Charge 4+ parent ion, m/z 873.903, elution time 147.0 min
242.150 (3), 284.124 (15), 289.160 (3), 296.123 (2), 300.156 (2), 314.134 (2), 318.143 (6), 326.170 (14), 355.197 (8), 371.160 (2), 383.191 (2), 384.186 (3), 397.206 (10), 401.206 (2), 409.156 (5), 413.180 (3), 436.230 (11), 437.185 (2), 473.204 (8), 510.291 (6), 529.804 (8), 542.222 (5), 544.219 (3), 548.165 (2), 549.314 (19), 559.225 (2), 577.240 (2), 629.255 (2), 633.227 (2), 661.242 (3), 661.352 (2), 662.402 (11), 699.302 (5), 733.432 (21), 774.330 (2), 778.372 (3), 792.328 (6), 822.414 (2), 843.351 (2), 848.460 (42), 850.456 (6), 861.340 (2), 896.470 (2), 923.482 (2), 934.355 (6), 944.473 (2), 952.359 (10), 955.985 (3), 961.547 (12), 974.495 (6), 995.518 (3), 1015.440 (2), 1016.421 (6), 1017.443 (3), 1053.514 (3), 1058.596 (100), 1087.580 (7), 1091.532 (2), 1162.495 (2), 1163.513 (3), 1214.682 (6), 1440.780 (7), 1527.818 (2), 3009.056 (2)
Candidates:
1. FC[Carbamidomethyl]TPASQC[Carbamidomethyl]PIM[Oxidation]DPEWESPEGVPIDAIIFGGR (prob. 0.99)
Modified residues: carbamidomethylation on C2, carbamidomethylation on C8 and oxidation on M11
Monoisotopic mass: 3491.5836 Da
Explained intensity: 80%
Backbone bonds with an ion: 16 of 30
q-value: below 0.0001
Taxon: Mytilus edulis
Order not fixed by the main ion series: F1-T3, P4-A5, S6-Q7, P9-I10, M11-E16, P18-E19, G20-V21, G29-R31
Assignments: 284.124 -> internal PEG; 289.160 -> y3; 296.123 -> internal ESP-H2O; 300.156 -> internal IDA; 314.134 -> internal ESP; 326.170 -> internal PID; 383.191 -> internal PEGV; 384.186 -> internal PASQ; 397.206 -> internal PIDA; 409.156 -> b3; 413.180 -> internal PEW; 436.230 -> y4; 473.204 -> internal PIM[Oxidation]D; 510.291 -> internal PIDAI; 529.804 -> y10++; 542.222 -> internal PEWE; 544.219 -> internal PASQC[Carbamidomethyl]; 549.314 -> y5; 559.225 -> b5-H2O; 577.240 -> b5; 629.255 -> internal PEWES; 662.402 -> y6; 699.302 -> internal PIM[Oxidation]DPE; 733.432 -> y7; 774.330 -> b7-H2O; 792.328 -> b7; 848.460 -> y8; 934.355 -> b8-H2O; 952.359 -> b8; 961.547 -> y9; 1058.596 -> y10; 1162.495 -> b10; 1214.682 -> y12; 1440.780 -> y14; 1527.818 -> y15

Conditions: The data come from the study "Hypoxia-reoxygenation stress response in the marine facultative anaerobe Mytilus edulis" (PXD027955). The biological material was derived from Mytilus edulis. Conditions of this sample: material: digestive gland mitochondria; extract: phosphoprotein enrichment; treatment: hypoxia-reoxygenation (10 min anoxia, 15 min reoxygenation). Proteins were subjected to digestion with trypsin. Instrument: Q Exactive.